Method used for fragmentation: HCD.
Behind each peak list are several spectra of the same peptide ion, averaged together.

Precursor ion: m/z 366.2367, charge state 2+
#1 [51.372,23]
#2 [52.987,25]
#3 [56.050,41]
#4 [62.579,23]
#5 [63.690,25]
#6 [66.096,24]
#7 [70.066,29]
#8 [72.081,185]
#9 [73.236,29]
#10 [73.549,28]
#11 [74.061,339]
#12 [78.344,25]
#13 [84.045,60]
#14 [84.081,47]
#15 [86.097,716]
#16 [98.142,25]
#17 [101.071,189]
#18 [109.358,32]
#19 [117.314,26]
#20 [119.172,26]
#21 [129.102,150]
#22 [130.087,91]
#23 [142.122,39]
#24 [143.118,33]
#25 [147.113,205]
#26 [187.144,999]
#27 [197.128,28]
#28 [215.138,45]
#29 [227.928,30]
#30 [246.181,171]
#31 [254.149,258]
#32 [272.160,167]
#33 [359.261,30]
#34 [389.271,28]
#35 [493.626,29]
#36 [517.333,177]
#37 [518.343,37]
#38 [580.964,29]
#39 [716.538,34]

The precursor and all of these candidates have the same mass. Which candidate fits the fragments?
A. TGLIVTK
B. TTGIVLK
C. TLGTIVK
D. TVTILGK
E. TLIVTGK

Choose C, TLGTIVK. Matched b and y fragment ions: 2 for A, 2 for B, 6 for C, 1 for D and 3 for E.

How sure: 0.98
Peak identities:
a2 187.144
Imm-L/I 86.097
a1 74.061
b3-H2O 254.149
y1 147.113
Imm-V 72.081
y5 517.333
y2 246.181
b3 272.160
y1-H2O 129.102
y1-NH3 130.087
Imm-K-NH3 84.081
b2 215.138
y5 13C 518.343
y3 359.261
b2-H2O 197.128